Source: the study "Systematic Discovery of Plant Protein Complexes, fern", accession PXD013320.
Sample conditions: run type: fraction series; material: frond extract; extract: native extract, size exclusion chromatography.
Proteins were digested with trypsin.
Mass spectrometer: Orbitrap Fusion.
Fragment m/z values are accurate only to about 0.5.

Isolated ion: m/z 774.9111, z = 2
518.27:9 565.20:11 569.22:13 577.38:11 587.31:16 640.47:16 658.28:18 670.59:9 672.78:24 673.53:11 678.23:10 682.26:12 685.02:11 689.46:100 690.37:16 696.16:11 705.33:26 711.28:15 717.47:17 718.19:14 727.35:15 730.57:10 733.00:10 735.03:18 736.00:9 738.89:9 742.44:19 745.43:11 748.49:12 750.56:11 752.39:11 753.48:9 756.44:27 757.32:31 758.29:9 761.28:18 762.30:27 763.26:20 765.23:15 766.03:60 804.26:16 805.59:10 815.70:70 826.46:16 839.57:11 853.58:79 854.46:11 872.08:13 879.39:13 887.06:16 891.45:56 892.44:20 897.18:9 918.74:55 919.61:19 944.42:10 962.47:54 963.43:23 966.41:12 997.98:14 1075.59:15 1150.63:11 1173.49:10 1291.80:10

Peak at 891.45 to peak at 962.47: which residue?
gap=71.02; residue=alanine (A); residue mass=71.04

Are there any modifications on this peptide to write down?
No, there is none to report.

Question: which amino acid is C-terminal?
Lysine (K)

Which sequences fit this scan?
SAVDTLASVQDTLTK, probability 99%

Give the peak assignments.
569.22  b6-H2O
577.38  y5
587.31  b6
658.28  b7
705.33  y6
727.35  b8-H2O
745.43  b8
766.03  precursor-H2O^2
826.46  b9-H2O
891.45  y8
892.44  y8 M+1
944.42  y9-H2O or a10
962.47  y9
963.43  y9 M+1
1075.59  y10

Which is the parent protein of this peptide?
FAD/NAD(P)-binding domain-containing protein (KP509_34G071300, A0A8T2QMC6), residues 402 to 416.

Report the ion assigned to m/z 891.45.
The ion at m/z 891.45 is y8, corresponding to the last 8 residues (SVQDTLTK), charge 1+.

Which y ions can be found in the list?
y5, y6, y8, y9 and y10.